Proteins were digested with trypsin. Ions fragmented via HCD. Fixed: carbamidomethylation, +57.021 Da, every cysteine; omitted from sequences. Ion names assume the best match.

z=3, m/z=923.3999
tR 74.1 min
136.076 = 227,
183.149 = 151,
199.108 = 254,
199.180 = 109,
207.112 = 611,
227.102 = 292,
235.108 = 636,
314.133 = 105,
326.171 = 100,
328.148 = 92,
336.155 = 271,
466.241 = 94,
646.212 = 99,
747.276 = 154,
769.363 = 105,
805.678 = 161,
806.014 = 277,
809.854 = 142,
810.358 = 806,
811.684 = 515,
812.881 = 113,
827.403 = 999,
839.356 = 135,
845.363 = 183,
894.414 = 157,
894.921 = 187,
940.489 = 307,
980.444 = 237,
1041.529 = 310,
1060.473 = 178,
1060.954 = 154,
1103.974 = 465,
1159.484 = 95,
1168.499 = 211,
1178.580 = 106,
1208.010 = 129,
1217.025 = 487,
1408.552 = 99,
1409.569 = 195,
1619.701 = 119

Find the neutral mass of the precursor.
In daltons, 2767.178, from (m/z − 1.00728) × 3.

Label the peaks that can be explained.
- y4, 466.24
- y7, 827.40
- y8, 940.49
- y9, 1041.53
- y10, 1178.58
- y14 2+, 769.36
- y15 2+, 812.88
- y16 2+, 894.41
- y18 2+, 980.44
- y19 2+, 1060.47
- y20 2+, 1103.97
- y21 2+, 1168.50
- y22 2+, 1217.03
- y22 3+, 811.68
- y23 3+, 845.36
- b2, 235.11
- b3, 336.16
- y21-H2O 2+, 1159.48
- y22-H2O 2+, 1208.01
- a2, 207.11
- internal-TP, 199.11
- internal-PE, 227.10
- internal-PES, 314.13
- internal-TPE, 328.15
- internal-PESCGD, 646.21
- immonium Y, 136.08
- y16 2+ iso1, 894.92

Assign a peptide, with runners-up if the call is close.
AYTPESCGDYSSGTNHTLPTYGYAR
Probability correct: 99%